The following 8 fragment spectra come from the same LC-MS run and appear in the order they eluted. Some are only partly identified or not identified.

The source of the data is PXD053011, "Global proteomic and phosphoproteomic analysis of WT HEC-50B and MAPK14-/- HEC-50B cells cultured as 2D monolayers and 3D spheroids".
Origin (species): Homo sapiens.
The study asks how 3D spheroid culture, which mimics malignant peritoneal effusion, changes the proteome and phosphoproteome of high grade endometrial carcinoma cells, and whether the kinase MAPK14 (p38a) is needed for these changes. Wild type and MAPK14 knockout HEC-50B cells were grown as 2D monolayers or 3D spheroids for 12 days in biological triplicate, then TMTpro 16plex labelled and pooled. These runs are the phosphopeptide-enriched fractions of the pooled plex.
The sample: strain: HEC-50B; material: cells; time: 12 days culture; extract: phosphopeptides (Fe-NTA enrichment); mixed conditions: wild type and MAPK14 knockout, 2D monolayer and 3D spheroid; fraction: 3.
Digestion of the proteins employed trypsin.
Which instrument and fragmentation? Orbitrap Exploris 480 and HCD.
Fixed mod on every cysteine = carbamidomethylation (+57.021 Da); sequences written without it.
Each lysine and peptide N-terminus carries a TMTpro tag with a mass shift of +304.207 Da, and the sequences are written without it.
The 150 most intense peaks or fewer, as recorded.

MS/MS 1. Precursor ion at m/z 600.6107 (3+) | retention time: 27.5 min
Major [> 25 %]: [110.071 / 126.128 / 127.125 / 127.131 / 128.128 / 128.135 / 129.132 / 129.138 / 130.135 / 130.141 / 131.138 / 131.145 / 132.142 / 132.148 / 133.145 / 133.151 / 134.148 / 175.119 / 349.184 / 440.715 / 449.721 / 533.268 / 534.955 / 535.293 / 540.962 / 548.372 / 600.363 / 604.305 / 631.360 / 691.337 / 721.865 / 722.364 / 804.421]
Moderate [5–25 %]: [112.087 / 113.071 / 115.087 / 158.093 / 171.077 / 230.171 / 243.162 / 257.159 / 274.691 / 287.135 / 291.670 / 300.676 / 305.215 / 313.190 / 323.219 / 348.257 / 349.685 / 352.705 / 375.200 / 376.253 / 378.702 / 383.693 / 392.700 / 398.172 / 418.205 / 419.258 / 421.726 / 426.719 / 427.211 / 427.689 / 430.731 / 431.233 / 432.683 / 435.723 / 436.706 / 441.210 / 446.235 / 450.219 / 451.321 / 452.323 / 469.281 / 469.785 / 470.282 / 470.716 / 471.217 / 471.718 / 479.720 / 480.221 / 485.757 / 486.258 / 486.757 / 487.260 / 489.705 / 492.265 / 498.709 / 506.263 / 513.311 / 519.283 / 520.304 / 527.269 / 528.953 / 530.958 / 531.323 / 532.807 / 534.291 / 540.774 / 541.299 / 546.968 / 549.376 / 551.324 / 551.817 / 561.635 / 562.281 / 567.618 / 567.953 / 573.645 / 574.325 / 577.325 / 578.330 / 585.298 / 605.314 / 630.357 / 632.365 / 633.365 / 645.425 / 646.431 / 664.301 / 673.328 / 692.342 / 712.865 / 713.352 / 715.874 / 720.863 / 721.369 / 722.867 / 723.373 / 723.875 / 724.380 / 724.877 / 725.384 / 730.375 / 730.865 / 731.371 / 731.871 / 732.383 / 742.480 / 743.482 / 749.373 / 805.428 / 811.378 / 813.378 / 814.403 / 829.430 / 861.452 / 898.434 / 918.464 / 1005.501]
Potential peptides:
1. AHS[Phospho]DSNLSASAAER - almost certain, 99%
PTMs: phosphorylation on S3
Monoisotopic mass: 1798.8172 Da
Error: -3.8 ppm
Share of listed intensity explained: 58%
Annotated peaks:
110.071 immonium H
112.087 immonium R-NH3
126.128 reporter
127.125 reporter
127.131 reporter
128.128 reporter
128.135 reporter
129.132 reporter
129.138 reporter
130.135 reporter
130.141 reporter
131.138 reporter
131.145 reporter
132.142 reporter
132.148 reporter
133.145 reporter
133.151 reporter
134.148 reporter
158.093 y1-NH3
175.119 y1
257.159 b2 2+
287.135 y2-NH3
291.670 b3-H3PO4 2+
305.215 whole tag
348.257 a1
349.184 b4-H3PO4 2+
349.685 b4-H3PO4 2+ 13C
375.200 y3
376.253 b1
392.700 b5-H3PO4 2+
398.172 b4 2+
432.683 b5-H2O 2+
446.235 y4
449.721 b6-H3PO4 2+
450.219 b6-H3PO4 2+ 13C
489.705 b6-H2O 2+
498.709 b6 2+
506.263 b7-H3PO4 2+
513.311 b2
533.268 y5
585.298 b9-H3PO4 2+
604.305 y6
605.314 y6 13C
673.328 y7-H2O
691.337 y7
692.342 y7 13C
804.421 y8
805.428 y8 13C
898.434 b6-H3PO4
918.464 y9
1005.501 y10

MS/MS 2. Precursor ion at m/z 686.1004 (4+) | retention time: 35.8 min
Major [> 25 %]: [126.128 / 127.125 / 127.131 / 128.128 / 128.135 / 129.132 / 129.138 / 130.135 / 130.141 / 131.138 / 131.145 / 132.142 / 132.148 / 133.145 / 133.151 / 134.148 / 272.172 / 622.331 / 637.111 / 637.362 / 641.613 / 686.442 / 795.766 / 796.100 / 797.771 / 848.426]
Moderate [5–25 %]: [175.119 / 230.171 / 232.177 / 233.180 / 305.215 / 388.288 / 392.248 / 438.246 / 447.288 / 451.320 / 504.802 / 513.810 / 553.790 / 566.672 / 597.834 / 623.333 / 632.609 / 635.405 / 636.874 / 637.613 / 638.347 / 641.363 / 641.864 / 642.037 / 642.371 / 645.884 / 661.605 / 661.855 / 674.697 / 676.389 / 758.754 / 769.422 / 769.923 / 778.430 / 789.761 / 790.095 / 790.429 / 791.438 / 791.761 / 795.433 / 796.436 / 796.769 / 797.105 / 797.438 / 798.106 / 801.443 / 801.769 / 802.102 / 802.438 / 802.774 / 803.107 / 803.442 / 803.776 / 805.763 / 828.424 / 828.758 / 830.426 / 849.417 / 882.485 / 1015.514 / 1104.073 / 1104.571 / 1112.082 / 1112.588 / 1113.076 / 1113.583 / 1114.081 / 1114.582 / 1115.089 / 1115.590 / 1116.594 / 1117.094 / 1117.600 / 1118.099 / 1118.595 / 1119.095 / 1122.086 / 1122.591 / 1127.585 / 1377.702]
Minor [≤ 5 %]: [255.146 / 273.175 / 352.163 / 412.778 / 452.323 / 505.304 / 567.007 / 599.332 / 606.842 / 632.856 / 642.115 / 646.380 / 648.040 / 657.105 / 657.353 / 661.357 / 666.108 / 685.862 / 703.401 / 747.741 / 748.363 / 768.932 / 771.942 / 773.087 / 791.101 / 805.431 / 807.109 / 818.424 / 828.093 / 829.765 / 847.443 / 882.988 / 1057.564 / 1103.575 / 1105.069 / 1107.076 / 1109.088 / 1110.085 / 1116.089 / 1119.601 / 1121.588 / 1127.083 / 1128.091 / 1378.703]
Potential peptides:
1. SKS[Phospho]DGEAKPEPSPS[Phospho]PR - more likely than not, 80%
2. SKS[Phospho]DGEAKPEPS[Phospho]PSPR - less likely, 10%
Annotated peaks (top candidate):
126.128 reporter
127.125 reporter
127.131 reporter
128.128 reporter
128.135 reporter
129.132 reporter
129.138 reporter
130.135 reporter
130.141 reporter
131.138 reporter
131.145 reporter
132.142 reporter
132.148 reporter
133.145 reporter
133.151 reporter
134.148 reporter
175.119 y1
255.146 y2-NH3
272.172 y2
273.175 y2 13C
305.215 whole tag
392.248 b1
412.778 b2 2+
438.246 y4-H3PO4
447.288 b3-H3PO4 2+
504.802 b4-H3PO4 2+
505.304 b4-H3PO4 2+ 13C
553.790 b4 2+
597.834 b6-H3PO4 2+
599.332 b8 3+
622.331 y6-H3PO4
623.333 y6-H3PO4 13C
661.605 p-H3PO4 4+
661.855 p-H3PO4 4+ 13C
674.697 b10 3+
676.389 y10-H3PO4 2+
769.422 y12-H3PO4 2+
769.923 y12-H3PO4 2+ 13C
848.426 y8-H3PO4
1103.575 b12 2+
1104.073 b12 2+ 13C
1104.571 b12 2+ 13C2
1105.069 b12 2+ 13C3

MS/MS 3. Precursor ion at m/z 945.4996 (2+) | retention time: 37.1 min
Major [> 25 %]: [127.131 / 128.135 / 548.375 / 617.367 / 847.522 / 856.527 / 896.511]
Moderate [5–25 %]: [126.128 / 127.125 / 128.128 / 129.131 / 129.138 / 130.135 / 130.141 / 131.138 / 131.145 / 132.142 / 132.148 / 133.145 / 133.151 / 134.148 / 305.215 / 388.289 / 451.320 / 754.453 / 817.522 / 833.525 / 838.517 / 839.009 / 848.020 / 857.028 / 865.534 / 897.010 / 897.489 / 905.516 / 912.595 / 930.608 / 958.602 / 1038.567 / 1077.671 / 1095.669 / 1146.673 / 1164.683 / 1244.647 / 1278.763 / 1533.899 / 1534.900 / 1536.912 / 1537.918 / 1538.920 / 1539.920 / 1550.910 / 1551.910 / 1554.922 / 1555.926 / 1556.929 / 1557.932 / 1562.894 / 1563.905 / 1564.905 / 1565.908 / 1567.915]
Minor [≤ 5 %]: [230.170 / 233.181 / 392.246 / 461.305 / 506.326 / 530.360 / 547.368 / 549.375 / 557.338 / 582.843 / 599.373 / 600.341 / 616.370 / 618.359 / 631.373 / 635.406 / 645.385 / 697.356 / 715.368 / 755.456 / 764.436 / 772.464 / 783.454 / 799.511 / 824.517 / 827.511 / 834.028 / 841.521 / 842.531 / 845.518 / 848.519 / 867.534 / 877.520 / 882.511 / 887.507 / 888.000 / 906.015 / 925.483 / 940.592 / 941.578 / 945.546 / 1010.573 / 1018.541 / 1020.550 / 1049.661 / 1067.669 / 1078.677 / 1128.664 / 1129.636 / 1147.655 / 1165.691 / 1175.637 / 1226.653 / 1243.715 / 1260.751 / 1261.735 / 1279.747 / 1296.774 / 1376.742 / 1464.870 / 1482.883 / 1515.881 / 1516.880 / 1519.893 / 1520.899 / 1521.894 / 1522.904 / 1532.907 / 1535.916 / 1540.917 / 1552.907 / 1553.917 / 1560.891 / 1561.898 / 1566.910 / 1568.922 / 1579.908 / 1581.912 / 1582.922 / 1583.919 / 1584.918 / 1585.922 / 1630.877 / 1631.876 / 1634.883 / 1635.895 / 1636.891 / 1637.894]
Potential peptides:
1. SRS[Phospho]PIIHS[Phospho]PK - almost certain, 98%
PTMs: phosphorylation on S3 and phosphorylation on S8
Monoisotopic mass: 1888.9822 Da
Error: +1.3 ppm
Share of listed intensity explained: 47%
Annotated peaks:
126.128 reporter
127.125 reporter
127.131 reporter
128.128 reporter
128.135 reporter
129.131 reporter
129.138 reporter
130.135 reporter
130.141 reporter
131.138 reporter
131.145 reporter
132.142 reporter
132.148 reporter
133.145 reporter
133.151 reporter
134.148 reporter
305.215 whole tag
392.246 b1
451.320 y1
530.360 y2-H2O
548.375 y2
549.375 y2 13C
617.367 b3-H3PO4
697.356 y3-H2O
715.368 y3
754.453 y4-H3PO4
755.456 y4-H3PO4 13C
827.511 b5-H3PO4
867.534 y5-H3PO4
896.511 p-H3PO4 2+
897.010 p-H3PO4 2+ 13C
897.489 a5
925.483 b5
940.592 b6-H3PO4
1010.573 a6
1020.550 b6-H2O
1038.567 b6
1077.671 y7-H3PO4
1078.677 y7-H3PO4 13C
1244.647 b8-H3PO4

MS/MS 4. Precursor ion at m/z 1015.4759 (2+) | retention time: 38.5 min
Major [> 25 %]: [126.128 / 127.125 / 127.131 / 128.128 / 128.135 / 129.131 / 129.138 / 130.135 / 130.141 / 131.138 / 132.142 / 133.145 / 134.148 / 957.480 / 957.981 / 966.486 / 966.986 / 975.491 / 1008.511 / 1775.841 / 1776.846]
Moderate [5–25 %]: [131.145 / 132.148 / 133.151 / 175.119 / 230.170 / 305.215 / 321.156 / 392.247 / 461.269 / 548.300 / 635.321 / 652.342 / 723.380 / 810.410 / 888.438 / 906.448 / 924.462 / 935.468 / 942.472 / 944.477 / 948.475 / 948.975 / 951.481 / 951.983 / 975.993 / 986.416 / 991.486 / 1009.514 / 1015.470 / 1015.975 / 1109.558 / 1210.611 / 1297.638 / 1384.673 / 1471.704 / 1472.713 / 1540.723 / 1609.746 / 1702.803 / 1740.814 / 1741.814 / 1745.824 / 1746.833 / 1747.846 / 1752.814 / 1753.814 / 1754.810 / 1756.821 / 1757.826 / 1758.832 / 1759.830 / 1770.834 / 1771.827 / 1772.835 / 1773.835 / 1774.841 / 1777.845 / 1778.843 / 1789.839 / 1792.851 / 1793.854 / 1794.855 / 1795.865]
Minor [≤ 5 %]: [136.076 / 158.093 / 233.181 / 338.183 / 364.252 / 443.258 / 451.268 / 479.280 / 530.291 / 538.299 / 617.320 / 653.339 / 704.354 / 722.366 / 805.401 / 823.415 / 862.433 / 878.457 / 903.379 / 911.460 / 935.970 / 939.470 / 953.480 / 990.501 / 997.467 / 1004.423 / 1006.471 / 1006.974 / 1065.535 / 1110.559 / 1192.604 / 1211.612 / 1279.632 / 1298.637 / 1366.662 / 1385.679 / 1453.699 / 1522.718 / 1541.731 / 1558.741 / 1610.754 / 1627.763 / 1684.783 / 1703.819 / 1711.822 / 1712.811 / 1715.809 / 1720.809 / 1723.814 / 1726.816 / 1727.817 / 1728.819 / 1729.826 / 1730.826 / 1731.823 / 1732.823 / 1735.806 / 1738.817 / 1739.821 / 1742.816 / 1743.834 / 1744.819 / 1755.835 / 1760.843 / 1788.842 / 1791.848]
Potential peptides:
1. SSS[Phospho]SSTTPTSANSLYR - about even, 60%
2. SS[Phospho]SSSTTPTSANSLYR - less likely, 35%
Annotated peaks (top candidate):
126.128 reporter
127.125 reporter
127.131 reporter
128.128 reporter
128.135 reporter
129.131 reporter
129.138 reporter
130.135 reporter
130.141 reporter
131.138 reporter
131.145 reporter
132.142 reporter
132.148 reporter
133.145 reporter
133.151 reporter
134.148 reporter
136.076 immonium Y
158.093 y1-NH3
175.119 y1
305.215 whole tag
321.156 y2-NH3
338.183 y2
364.252 a1
392.247 b1
451.268 y3
461.269 b2-H2O
479.280 b2
538.299 y4
548.300 b3-H3PO4
652.342 y5
653.339 y5 13C
722.366 b5-H3PO4
723.380 y6
810.410 y7
823.415 b6-H3PO4
903.379 b6-H2O
911.460 y8
924.462 b7-H3PO4
966.486 p-H3PO4 2+
966.986 p-H3PO4 2+ 13C
990.501 y9-H2O
991.486 y9-NH3
1004.423 b7-H2O
1006.471 p-H2O 2+
1006.974 p-H2O 2+ 13C
1008.511 y9
1009.514 y9 13C
1015.470 p 2+
1015.975 p 2+ 13C
1109.558 y10
1110.559 y10 13C
1192.604 y11-H2O
1210.611 y11
1211.612 y11 13C
1279.632 y12-H2O
1297.638 y12
1298.637 y12 13C
1366.662 y13-H2O
1384.673 y13
1385.679 y13 13C
1453.699 y14-H3PO4
1540.723 y15-H3PO4
1541.731 y15-H3PO4 13C

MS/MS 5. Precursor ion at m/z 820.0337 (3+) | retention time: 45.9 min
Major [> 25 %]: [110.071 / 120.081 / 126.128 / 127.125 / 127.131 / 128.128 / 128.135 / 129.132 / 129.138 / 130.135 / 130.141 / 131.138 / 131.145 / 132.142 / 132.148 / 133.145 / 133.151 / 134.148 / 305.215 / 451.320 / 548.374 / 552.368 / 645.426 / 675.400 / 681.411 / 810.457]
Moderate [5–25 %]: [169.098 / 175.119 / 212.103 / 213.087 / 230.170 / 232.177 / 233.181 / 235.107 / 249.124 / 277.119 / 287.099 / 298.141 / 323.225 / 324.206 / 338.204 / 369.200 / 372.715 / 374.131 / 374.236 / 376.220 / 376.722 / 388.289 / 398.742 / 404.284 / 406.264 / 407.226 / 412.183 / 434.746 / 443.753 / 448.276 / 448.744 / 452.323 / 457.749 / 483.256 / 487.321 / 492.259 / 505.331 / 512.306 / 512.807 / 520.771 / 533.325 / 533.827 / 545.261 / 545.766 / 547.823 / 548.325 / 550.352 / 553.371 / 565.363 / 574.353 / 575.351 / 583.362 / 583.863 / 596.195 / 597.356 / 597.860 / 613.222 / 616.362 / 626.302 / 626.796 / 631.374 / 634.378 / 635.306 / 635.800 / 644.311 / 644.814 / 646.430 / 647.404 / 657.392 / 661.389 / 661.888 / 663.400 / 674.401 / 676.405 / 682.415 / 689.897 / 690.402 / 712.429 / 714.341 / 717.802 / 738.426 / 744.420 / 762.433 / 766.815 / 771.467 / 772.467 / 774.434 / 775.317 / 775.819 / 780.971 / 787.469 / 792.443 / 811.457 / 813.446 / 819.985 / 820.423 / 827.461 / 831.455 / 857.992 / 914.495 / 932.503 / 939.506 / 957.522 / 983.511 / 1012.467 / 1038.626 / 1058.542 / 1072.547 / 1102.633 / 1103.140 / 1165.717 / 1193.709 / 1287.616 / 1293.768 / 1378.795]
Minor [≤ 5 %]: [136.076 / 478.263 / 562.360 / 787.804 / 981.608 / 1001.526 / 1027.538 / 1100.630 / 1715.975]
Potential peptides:
1. TVS[Phospho]TSS[Phospho]TSGNDFEETK - less likely, 35%
2. TVS[Phospho]TSSTS[Phospho]GNDFEETK - less likely, 25%
3. TVS[Phospho]TSST[Phospho]SGNDFEETK - less likely, 20%
4. TVST[Phospho]SS[Phospho]TSGNDFEETK - less likely, 5%
5. none of these - less likely, 15%
Annotated peaks (top candidate):
120.081 immonium F
126.128 reporter
127.125 reporter
127.131 reporter
128.128 reporter
128.135 reporter
129.132 reporter
129.138 reporter
130.135 reporter
130.141 reporter
131.138 reporter
131.145 reporter
132.142 reporter
132.148 reporter
133.145 reporter
133.151 reporter
134.148 reporter
287.099 int GND
305.215 whole tag
374.131 int SGND
406.264 b1
451.320 y1
452.323 y1 13C
487.321 b2-H2O
505.331 b2
552.368 y2
553.371 y2 13C
574.353 b3-H3PO4
663.400 y3-H2O
675.400 b4-H3PO4
676.405 b4-H3PO4 13C
681.411 y3
682.415 y3 13C
762.433 b5-H3PO4
792.443 y4-H2O
810.457 y4
811.457 y4 13C
939.506 y5-H2O
957.522 y5
1072.547 y6

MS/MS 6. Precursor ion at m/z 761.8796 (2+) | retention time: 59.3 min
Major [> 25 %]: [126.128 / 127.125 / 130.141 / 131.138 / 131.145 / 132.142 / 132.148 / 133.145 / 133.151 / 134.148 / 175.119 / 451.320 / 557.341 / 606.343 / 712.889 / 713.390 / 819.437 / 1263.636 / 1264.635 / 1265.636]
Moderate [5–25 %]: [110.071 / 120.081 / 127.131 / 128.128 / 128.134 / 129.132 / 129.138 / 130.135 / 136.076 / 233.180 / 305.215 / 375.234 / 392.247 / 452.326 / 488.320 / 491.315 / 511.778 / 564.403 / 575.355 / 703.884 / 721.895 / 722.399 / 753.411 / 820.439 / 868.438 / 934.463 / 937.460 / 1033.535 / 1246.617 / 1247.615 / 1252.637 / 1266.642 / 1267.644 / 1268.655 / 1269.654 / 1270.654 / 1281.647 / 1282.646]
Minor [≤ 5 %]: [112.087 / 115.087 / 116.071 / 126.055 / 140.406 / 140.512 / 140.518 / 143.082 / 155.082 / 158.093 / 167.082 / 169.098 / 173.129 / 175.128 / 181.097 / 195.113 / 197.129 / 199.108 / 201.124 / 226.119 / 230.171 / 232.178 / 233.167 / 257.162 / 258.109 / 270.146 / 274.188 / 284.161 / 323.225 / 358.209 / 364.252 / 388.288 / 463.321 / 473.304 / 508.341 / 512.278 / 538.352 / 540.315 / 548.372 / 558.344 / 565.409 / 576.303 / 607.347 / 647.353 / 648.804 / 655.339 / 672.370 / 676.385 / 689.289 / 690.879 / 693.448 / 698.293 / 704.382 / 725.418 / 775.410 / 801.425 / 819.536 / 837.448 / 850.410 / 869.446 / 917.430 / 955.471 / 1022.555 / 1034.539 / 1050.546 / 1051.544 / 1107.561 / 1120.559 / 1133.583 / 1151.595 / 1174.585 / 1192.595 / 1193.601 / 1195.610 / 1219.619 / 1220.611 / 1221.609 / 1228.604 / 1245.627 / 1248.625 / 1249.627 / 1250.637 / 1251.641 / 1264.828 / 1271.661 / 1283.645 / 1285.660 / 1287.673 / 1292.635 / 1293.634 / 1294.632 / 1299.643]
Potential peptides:
1. SVDFDS[Phospho]LTVR - almost certain, 99%
PTMs: phosphorylation on S6
Monoisotopic mass: 1521.7401 Da
Error: +3.0 ppm
Share of listed intensity explained: 64%
Annotated peaks:
112.087 immonium R-NH3
120.081 immonium F
126.128 reporter
127.125 reporter
127.131 reporter
128.128 reporter
128.134 reporter
129.132 reporter
129.138 reporter
130.135 reporter
130.141 reporter
131.138 reporter
131.145 reporter
132.142 reporter
132.148 reporter
133.145 reporter
133.151 reporter
134.148 reporter
158.093 y1-NH3
173.129 int TV-CO
175.119 y1
201.124 int TV
257.162 y2-NH3
274.188 y2
305.215 whole tag
358.209 y3-NH3
364.252 a1
375.234 y3
392.247 b1
463.321 a2
473.304 b2-H2O
488.320 y4
491.315 b2
557.341 y5-H3PO4
558.344 y5-H3PO4 13C
606.343 b3
607.347 b3 13C
672.370 y6-H3PO4
712.889 p-H3PO4 2+
713.390 p-H3PO4 2+ 13C
725.418 a4
753.411 b4
819.437 y7-H3PO4
820.439 y7-H3PO4 13C
868.438 b5
869.446 b5 13C
934.463 y8-H3PO4
937.460 b6-H3PO4
1033.535 y9-H3PO4
1034.539 y9-H3PO4 13C
1050.546 b7-H3PO4
1051.544 b7-H3PO4 13C
1151.595 b8-H3PO4

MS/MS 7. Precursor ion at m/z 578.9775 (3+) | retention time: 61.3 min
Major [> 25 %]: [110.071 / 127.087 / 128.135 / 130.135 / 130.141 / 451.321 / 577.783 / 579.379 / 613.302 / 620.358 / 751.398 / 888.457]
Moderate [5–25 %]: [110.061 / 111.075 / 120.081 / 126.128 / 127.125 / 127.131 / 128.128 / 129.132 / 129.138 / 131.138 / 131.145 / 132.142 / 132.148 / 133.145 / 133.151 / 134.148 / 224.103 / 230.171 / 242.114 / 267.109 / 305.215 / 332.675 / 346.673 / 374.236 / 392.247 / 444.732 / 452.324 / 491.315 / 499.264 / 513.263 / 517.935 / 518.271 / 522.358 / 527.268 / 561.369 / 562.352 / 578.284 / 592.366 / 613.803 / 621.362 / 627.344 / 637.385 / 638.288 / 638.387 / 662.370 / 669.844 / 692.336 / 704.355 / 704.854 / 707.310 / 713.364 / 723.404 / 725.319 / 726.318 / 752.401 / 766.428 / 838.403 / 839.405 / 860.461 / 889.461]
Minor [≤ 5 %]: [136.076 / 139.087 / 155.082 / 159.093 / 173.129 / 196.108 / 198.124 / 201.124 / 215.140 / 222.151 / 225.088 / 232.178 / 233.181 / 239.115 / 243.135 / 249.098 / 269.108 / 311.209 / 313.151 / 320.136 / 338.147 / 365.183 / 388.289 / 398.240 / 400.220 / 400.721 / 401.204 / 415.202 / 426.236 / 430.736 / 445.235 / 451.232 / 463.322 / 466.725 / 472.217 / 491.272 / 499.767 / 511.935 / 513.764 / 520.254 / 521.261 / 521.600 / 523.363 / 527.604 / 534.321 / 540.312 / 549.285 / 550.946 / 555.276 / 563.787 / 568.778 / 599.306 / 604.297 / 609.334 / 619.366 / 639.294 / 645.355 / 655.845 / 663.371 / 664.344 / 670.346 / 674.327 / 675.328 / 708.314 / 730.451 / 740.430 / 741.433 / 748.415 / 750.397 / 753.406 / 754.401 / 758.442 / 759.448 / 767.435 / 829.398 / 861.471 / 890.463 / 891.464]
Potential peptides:
1. S[Phospho]PSSLLEDAK - more likely than not, 80%
2. SPS[Phospho]SLLEDAK - less likely, 15%
Annotated peaks (top candidate):
126.128 reporter
127.125 reporter
127.131 reporter
128.128 reporter
128.135 reporter
129.132 reporter
129.138 reporter
130.135 reporter
130.141 reporter
131.138 reporter
131.145 reporter
132.142 reporter
132.148 reporter
133.145 reporter
133.151 reporter
134.148 reporter
305.215 whole tag
451.321 y1
452.324 y1 13C
472.217 b1
522.358 y2
523.363 y2 13C
540.312 y7 2+
620.358 y3-NH3
621.362 y3-NH3 13C
637.385 y3
638.288 b3-H2O
638.387 y3 13C
639.294 b3-H2O 13C
645.355 b4-H3PO4
725.319 b4-H2O
726.318 b4-H2O 13C
748.415 y4-H2O
758.442 b5-H3PO4
759.448 b5-H3PO4 13C
766.428 y4
767.435 y4 13C
838.403 b5-H2O
839.405 b5-H2O 13C

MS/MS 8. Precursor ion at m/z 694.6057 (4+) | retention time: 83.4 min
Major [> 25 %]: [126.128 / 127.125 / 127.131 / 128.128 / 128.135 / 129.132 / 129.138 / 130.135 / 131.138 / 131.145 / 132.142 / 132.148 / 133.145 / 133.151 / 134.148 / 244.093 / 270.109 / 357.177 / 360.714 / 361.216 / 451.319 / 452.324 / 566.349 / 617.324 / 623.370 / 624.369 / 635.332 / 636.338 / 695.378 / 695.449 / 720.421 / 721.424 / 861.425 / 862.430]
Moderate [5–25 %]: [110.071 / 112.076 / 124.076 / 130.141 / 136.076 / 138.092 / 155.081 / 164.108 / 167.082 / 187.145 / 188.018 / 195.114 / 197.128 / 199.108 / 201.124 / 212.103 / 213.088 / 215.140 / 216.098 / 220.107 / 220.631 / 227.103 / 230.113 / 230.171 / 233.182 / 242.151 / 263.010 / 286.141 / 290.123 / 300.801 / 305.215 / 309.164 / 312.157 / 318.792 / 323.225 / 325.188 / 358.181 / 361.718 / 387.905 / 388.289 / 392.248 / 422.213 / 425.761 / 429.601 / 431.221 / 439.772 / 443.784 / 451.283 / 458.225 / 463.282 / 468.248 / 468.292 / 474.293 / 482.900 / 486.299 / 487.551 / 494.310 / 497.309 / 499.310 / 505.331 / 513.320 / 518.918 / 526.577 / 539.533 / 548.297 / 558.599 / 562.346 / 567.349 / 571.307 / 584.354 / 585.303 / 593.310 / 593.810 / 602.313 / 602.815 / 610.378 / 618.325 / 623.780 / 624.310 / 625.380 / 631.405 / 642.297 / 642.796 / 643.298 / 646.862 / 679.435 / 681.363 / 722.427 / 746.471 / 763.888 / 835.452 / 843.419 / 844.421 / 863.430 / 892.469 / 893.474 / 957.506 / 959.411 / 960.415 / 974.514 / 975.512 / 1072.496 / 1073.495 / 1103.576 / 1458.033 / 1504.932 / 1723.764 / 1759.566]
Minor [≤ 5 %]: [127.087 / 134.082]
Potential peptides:
1. SSSS[Phospho]PELQTLQDILGDPGDK - about even, 50%
2. SSS[Phospho]SPELQTLQDILGDPGDK - less likely, 30%
3. SS[Phospho]SSPELQTLQDILGDPGDK - less likely, 15%
Annotated peaks (top candidate):
126.128 reporter
127.087 int PG-CO
127.125 reporter
127.131 reporter
128.128 reporter
128.135 reporter
129.132 reporter
129.138 reporter
130.135 reporter
130.141 reporter
131.138 reporter
131.145 reporter
132.142 reporter
132.148 reporter
133.145 reporter
133.151 reporter
134.148 reporter
155.081 int PG
187.145 int TL-CO
197.128 int TL-H2O
199.108 int PE-CO
212.103 int QT-H2O
213.088 int DP
215.140 int TL
216.098 int QD-CO
227.103 int PE
230.113 int QT
242.151 int LQ
244.093 int QD
270.109 int GDP
286.141 int LGD
305.215 whole tag
357.177 int LQD
358.181 int LQD 13C
360.714 y4 2+
361.216 y4 2+ 13C
361.718 y4 2+ 13C2
392.248 b1
451.283 a2
451.319 y1
452.324 y1 13C
458.225 int TLQD
468.248 int PELQ
548.297 b3-H2O
566.349 y2
567.349 y2 13C
623.370 y3
624.369 y3 13C
635.332 b4-H3PO4
636.338 b4-H3PO4 13C
681.363 y10 2+
720.421 y4
721.424 y4 13C
722.427 y4 13C2
835.452 y5
861.425 b6-H3PO4
862.430 b6-H3PO4 13C
863.430 b6-H3PO4 13C2
892.469 y6
893.474 y6 13C
959.411 b6
960.415 b6 13C
974.514 b7-H3PO4
975.512 b7-H3PO4 13C
1072.496 b7
1073.495 b7 13C